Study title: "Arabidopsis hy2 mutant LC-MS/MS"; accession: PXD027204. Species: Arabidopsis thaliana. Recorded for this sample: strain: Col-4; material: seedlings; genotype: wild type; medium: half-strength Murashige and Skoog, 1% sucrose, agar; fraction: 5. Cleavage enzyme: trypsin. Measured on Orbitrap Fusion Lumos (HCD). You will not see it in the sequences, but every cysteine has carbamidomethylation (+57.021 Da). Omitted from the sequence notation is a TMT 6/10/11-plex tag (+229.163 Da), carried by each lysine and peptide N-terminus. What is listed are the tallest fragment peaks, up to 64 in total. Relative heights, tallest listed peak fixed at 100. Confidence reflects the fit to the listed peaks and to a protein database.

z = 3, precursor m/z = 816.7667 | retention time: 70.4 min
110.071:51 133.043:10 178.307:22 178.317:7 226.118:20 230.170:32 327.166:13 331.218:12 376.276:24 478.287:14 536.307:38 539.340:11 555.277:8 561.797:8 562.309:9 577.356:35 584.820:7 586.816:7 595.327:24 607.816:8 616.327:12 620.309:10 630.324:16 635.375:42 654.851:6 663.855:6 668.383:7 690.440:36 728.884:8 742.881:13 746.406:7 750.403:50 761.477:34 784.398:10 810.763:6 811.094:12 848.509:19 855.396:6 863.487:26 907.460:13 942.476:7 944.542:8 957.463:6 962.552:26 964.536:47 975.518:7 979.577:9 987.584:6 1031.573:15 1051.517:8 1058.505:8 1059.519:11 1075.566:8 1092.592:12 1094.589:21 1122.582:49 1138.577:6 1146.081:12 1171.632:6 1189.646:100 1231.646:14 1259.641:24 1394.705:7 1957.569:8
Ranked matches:
1. TFVIASNCHPQTIDVCK: 0.99
Mods: only the fixed ones | Chemical formula: C101[13C]8H176N26[15N]2O31S2 | Mass error: +3.1 ppm | Bond coverage: 16 of 16 | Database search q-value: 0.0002 | Observed mass: 2447.278 Da
Annotation:
m/z 376.276: y1
m/z 536.307: y2
m/z 635.375: y3
m/z 750.403: y4
m/z 863.487: y5
m/z 964.536: y6
m/z 1092.592: y7
m/z 1189.646: y8
m/z 595.327: y8^2
m/z 663.855: y9^2
m/z 331.218: b1
m/z 478.287: b2
m/z 577.356: b3
m/z 690.440: b4
m/z 761.477: b5
m/z 848.509: b6
m/z 962.552: b7
m/z 1122.582: b8
m/z 1259.641: b9
m/z 630.324: b9^2
m/z 742.881: b11^2
m/z 907.460: b14^2
m/z 1075.566: y7-NH3
m/z 1171.632: y8-H2O
m/z 586.816: y8-NH3^2
m/z 654.851: y9-H2O^2
m/z 944.542: b7-H2O
m/z 784.398: b12-H2O^2
m/z 1094.589: a8
m/z 1231.646: a9
m/z 810.763: precursor-H2O^3
m/z 811.094: precursor-NH3^3
m/z 226.118: PQ internal
m/z 327.166: PQT internal
m/z 555.277: PQTID internal
m/z 110.071: immonium H
m/z 133.043: immonium C(cam)
m/z 230.170: cleaved tag